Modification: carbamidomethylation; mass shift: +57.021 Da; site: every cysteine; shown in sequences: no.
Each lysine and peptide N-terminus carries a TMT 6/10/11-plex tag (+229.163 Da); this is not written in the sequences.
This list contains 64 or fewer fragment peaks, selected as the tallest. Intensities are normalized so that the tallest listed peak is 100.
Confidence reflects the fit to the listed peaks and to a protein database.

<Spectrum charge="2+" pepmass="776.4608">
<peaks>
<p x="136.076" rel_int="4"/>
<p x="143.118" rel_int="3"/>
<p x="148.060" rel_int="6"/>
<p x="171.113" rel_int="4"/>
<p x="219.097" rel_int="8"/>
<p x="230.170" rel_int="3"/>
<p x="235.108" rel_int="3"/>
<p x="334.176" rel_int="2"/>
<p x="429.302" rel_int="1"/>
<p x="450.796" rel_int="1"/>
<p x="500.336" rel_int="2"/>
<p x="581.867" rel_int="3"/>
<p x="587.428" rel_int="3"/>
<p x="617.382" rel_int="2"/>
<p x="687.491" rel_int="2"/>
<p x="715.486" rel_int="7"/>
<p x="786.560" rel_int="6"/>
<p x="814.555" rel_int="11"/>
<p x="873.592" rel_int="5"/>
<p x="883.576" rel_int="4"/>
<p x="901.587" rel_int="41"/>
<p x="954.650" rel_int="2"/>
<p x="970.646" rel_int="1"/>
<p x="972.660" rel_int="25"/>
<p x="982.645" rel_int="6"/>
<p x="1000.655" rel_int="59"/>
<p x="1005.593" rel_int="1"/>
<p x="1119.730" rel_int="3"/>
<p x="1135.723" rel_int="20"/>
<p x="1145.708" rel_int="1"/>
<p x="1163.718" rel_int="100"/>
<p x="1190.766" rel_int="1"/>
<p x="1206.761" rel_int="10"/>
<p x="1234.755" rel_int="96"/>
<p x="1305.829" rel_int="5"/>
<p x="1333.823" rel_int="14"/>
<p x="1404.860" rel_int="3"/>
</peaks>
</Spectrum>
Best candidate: KQVSVYAVAE
Confidence: 99%
Also possible: n/a
Chemical formula: C65[13C]8H120N14[15N]2O20
Precursor error: -0.2 ppm
Bonds covered: 9 of 9
From protein: Large ribosomal subunit protein bL27 (rpmA, Q931Q3)
Organism: Staphylococcus aureus
Precursor neutral mass: 1550.907 Da
Order not fixed by the main ion series: none
Ion assignments: 148.060 y1, 219.097 y2, 587.428 b1, 715.486 b2, 814.555 b3, 901.587 b4, 1000.655 b5, 1163.718 b6, 1234.755 b7, 1333.823 b8, 1404.860 b9, 883.576 b4-18, 982.645 b5-18, 1145.708 b6-18, 687.491 a2, 786.560 a3, 873.592 a4, 972.660 a5, 1135.723 a6, 1206.761 a7, 1305.829 a8, 143.118 internal-AV-28, 171.113 internal-AV, 235.108 internal-YA, 334.176 internal-VYA, 136.076 imm Y, 230.170 intact tag

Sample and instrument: Sample source (organism): Staphylococcus aureus. The digesting enzyme was trypsin. The measurements were made on Q Exactive.